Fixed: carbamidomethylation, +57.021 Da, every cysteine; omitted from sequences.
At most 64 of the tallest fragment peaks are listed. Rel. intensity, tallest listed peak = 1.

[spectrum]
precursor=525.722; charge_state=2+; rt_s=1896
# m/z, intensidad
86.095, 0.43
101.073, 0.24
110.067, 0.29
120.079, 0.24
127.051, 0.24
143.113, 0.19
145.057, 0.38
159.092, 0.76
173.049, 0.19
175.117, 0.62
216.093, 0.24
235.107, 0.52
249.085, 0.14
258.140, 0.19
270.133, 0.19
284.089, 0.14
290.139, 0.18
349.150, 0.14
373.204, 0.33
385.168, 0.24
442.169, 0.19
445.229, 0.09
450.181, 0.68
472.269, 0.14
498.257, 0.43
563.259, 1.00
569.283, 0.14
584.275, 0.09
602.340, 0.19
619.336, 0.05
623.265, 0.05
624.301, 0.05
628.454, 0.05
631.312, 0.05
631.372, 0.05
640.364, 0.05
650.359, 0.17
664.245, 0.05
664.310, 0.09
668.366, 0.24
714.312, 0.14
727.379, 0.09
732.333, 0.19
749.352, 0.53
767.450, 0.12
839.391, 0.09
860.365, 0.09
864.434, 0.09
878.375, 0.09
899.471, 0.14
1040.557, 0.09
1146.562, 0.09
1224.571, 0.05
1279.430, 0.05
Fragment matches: [(86.095, "immonium L/I"), (145.057, "a2"), (159.092, "immonium W"), (173.049, "b2"), (175.117, "y1"), (284.089, "b3-H2O"), (290.139, "y2"), (450.181, "y3"), (563.259, "y4"), (732.333, "y5-NH3"), (749.352, "y5"), (860.365, "y6-H2O"), (878.375, "y6")]
Best candidate: GDEWICDR (confidence 99%)
Intensity explained: 45% | Bond coverage: 6 of 7 | Stretches of unproven order: G1-D2

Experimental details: Protein cleavage by trypsin.